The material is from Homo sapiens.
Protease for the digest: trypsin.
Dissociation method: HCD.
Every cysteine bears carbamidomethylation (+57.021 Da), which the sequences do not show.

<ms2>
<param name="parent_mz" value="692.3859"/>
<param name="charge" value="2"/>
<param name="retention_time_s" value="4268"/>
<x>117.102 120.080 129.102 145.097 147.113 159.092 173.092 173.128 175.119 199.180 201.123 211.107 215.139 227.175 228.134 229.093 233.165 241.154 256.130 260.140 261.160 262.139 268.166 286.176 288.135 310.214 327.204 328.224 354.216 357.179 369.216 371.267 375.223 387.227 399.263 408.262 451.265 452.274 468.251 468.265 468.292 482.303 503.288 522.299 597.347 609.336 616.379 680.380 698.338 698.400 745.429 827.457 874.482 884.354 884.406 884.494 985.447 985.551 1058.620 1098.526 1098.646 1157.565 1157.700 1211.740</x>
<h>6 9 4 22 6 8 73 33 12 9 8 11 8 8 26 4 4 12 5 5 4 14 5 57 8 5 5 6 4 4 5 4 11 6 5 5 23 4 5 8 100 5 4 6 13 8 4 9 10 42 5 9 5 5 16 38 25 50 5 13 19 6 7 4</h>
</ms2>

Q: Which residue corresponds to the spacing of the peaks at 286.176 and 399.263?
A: The difference is 113.087, which corresponds to leucine or isoleucine (L/I), residue mass 113.084.

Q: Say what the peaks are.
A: y1 +R 175.119; y4 +PPV 468.292; b2 +TA 173.092; b3 +L 286.176; b4 +L 399.263; y3-NH3 354.216; y4-NH3 451.265; b3-H2O 268.166; a2 145.097; a4 371.267; LLT-H2O internal 310.214; LLT internal 328.224; immonium W 159.092

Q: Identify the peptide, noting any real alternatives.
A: TALLTWTEPPVR
Certainty: 99%

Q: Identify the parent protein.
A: Tenascin-X (TNXB, P22105), residues 3948 to 3959.

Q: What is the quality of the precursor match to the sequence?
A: The calculated m/z equals 692.3852; accordingly, the error equals +1.0 ppm.